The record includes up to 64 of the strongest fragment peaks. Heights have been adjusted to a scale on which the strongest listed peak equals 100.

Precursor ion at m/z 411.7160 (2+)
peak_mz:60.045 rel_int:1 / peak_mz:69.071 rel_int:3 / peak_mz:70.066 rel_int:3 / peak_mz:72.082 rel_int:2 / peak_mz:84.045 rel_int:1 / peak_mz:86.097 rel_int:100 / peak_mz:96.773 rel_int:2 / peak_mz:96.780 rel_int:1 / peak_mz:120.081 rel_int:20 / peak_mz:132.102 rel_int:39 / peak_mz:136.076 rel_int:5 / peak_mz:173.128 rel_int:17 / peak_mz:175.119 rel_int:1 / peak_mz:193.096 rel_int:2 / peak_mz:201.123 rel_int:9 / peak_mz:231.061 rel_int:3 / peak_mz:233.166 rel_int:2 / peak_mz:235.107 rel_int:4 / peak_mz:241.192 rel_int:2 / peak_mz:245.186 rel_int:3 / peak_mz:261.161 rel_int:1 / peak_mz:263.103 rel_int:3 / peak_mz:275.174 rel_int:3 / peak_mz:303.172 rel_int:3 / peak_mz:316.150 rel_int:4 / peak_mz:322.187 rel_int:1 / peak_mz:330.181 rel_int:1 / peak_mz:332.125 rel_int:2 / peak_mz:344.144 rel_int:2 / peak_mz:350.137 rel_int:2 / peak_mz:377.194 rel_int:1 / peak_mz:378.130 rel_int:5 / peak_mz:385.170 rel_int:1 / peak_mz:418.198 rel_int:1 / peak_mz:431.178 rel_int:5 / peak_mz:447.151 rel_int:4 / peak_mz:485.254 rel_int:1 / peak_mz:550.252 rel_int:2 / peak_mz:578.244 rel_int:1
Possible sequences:
1) SLDDFLI [confident]
Mods: none; Monoisotopic mass: 821.4171 Da; Matched intensity: 84%; Cleavages seen: 5 of 6; Stretches of unproven order: S1-L2
Assignments: imm. L/I = 86.097, y1 = 132.102, imm. F = 120.081, a2 = 173.128, b2 = 201.123, b4 = 431.178, internal-DDF = 378.130, b3 = 316.150, internal-DF-CO = 235.107, y2 = 245.186, internal-DF = 263.103, internal-DD = 231.061, internal-LDD = 344.144, internal-FL-CO = 233.166, a5 = 550.252, a1 = 60.045, internal-FL = 261.161, b5 = 578.244

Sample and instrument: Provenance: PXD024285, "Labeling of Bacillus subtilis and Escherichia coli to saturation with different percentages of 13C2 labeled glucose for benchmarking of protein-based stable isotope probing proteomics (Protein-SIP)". The study's record names Escherichia coli and Bacillus subtilis subsp. subtilis 6051-HGW. The sample: strain: K12; material: cells; medium: M9 minimal medium with glucose; treatment: glucose-2-13C labeling; dose: 0% 13C2 glucose (natural abundance). Digestion: trypsin. Peptides were fragmented with HCD and the spectra were recorded on Q Exactive Plus.